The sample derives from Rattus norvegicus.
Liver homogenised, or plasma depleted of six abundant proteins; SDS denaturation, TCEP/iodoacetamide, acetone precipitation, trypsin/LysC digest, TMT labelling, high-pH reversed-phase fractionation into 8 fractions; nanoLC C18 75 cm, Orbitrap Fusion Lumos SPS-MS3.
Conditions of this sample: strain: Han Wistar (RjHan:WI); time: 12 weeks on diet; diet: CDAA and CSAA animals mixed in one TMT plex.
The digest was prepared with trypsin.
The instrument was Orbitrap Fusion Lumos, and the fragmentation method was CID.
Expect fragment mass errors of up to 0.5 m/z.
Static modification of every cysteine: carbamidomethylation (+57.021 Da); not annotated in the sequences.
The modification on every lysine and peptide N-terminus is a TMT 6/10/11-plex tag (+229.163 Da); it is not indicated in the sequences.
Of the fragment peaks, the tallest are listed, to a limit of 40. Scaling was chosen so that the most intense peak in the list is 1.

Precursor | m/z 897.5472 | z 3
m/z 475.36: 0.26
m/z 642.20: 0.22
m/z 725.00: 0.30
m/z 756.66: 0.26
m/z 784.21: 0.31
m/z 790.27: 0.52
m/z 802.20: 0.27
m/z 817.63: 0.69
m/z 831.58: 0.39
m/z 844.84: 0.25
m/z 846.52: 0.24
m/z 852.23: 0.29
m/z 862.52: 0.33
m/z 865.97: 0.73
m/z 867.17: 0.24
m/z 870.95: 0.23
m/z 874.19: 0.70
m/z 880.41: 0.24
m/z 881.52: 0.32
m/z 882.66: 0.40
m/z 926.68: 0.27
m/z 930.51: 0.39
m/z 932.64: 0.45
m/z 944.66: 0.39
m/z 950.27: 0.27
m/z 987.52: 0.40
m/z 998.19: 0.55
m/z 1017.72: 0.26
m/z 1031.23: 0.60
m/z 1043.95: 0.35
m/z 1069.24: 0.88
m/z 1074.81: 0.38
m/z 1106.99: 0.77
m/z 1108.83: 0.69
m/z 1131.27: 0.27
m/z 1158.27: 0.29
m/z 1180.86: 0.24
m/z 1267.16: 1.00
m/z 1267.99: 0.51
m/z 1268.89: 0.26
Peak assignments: 475.36 [y2] | 725.00 [b9^2] | 817.63 [b11^2] | 831.58 [y5] | 874.19 [b12^2] | 926.68 [y6-H2O] | 930.51 [b13^2] | 944.66 [y6] | 987.52 [b14^2 or b7-NH3] | 1017.72 [y14^2] | 1043.95 [b15^2] | 1074.81 [y15^2] | 1108.83 [b16^2] | 1131.27 [y16^2] | 1158.27 [b17^2] | 1180.86 [y17^2]
First choice: TVLNSFLSKGQILNLEVK (0.99)
Modified residues: only the fixed ones
Molecular formula: C115[13C]12H215N26[15N]3O33
Calculated mass: 2689.6351 Da
Matched intensity: 38%
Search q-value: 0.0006